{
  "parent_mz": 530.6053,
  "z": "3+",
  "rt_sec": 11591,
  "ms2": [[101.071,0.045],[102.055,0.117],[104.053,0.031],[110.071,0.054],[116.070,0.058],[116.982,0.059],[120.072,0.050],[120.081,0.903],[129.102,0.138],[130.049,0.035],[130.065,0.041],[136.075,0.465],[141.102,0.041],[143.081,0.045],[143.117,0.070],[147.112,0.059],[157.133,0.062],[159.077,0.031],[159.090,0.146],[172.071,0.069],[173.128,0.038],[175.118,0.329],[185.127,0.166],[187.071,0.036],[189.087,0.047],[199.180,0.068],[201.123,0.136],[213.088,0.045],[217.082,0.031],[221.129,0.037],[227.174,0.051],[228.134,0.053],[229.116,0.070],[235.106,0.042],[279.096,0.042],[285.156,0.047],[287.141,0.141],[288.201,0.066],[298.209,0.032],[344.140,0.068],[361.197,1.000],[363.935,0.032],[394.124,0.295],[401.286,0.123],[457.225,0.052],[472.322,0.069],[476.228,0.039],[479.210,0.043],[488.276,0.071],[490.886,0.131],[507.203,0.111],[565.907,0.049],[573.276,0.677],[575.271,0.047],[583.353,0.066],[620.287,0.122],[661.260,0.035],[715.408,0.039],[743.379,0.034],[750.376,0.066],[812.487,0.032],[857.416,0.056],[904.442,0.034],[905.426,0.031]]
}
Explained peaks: imm. Y (136.075); imm. W (159.090); int. NG (172.071); y1+ (175.118); int. IL-CO (199.180); int. DI-CO (201.123); int. PD (213.088); int. IL (227.174); int. IN (228.134); int. DI (229.116); b2+ (279.096); int. ING (285.156); y4++ (287.141); y2+ (361.197); b3+ (394.124); int. DDIL (457.225); y3+ (476.228); a4+ (479.210); b4+ (507.203); y4+ (573.276); b5+ (620.287); y6+ (743.379); y7+ (857.416); b8+ (904.442)
Plausible peptides:
  YDDILINGLPDWR	99%
Precursor mass error: +3.5 ppm | Share of listed intensity explained: 56% | Backbone bonds with an ion: 11 of 12 | Protein: DnaJ homolog subfamily C member 1 (DNAJC1, Q96KC8) | Position in protein: 125-137 | Stretches of unproven order: Y1-D2

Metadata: Sample source (organism): Homo sapiens. Enzyme: trypsin. Ions fragmented via HCD.